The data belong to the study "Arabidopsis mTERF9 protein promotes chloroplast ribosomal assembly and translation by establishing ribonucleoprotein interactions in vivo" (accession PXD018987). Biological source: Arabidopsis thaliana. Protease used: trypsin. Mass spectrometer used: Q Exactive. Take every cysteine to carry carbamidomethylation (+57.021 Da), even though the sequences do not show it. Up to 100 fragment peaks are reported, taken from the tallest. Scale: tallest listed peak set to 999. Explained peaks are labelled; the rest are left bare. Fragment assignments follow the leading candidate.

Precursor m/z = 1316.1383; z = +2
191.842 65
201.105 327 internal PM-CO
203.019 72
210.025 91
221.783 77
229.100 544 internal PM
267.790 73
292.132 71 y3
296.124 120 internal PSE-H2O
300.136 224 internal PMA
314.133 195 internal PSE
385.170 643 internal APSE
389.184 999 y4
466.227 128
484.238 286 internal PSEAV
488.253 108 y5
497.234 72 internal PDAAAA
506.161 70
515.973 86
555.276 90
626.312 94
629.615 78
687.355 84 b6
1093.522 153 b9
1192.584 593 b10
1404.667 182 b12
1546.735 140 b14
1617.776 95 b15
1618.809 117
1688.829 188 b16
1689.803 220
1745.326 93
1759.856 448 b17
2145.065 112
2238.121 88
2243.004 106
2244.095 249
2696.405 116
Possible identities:
  AVEIHHGWYVPDAAAAAPSEAVPMAA (90%)
Modifications: none
Precursor mass error: +1.2 ppm
Share of listed intensity explained: 73%
Neutral mass: 2630.262 Da
Order not fixed by the main ion series: A1-H6, G7-Y9, P11-D12, P18-A21, M24-A26